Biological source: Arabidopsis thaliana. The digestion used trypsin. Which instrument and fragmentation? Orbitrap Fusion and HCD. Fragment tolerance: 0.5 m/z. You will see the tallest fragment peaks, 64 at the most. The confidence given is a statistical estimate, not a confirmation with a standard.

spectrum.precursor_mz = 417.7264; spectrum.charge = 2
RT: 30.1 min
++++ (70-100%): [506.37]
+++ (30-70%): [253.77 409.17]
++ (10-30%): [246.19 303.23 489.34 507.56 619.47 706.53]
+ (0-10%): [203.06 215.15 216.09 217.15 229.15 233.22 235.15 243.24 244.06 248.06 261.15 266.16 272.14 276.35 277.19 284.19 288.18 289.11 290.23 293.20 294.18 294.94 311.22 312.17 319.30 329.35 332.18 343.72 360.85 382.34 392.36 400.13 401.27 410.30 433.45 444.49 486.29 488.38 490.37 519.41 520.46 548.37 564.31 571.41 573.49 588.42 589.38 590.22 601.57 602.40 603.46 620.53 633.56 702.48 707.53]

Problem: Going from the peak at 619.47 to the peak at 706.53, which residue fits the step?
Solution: The two peaks differ by 87.06; this matches serine (S), residue mass 87.03.

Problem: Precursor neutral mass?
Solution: It comes to 833.438 Da, via (m/z − 1.00728) × 2.

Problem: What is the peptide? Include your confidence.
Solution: QSIPYAR [98%]

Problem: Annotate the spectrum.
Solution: {"506.37": "y4", "253.77": "y4^2", "507.56": "y4 isotope", "619.47": "y5", "489.34": "y4-NH3", "246.19": "y2", "706.53": "y6", "589.38": "b5", "620.53": "y5 isotope", "311.22": "b3-H2O", "216.09": "b2", "329.35": "b3", "590.22": "b5 isotope", "571.41": "b5-H2O", "602.40": "y5-NH3", "490.37": "y4-NH3 isotope"}

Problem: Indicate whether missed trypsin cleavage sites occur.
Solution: None present.

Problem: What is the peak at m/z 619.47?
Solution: The identity of the m/z 619.47 peak is y5: the last 5 residues (IPYAR), charge 1+.